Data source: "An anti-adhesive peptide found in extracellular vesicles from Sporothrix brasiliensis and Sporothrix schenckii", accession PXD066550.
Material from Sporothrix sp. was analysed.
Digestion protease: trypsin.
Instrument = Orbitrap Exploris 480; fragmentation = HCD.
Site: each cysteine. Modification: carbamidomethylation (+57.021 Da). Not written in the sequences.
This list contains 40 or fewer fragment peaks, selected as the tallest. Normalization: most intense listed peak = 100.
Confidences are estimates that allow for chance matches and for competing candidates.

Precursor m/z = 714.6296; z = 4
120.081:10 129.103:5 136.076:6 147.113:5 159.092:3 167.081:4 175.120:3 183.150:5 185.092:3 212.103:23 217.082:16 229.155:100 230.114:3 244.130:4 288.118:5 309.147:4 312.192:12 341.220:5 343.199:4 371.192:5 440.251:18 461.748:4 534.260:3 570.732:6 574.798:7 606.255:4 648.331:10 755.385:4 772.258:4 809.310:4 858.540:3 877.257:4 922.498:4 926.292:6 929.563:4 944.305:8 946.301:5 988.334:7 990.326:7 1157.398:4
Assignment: FRPIHAEAPEFVDQSTTAEVLVTGIK
Probability: 90%
Mods: none
Molecular formula: C129H203N33O40
Share of listed intensity explained: 16%
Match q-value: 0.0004
Neutral mass: 2854.489 Da
Order taken from the database: F1-A8, P9-E10, V12-D13, Q14-T17, E19-I25
Assignments: y1 = 147.113, y8 = 858.540, y9 = 929.563, b8 = 922.498, b8²⁺ = 461.748, b10²⁺ = 574.798, b11²⁺ = 648.331, b13²⁺ = 755.385, y1-H2O = 129.103, imm(F) = 120.081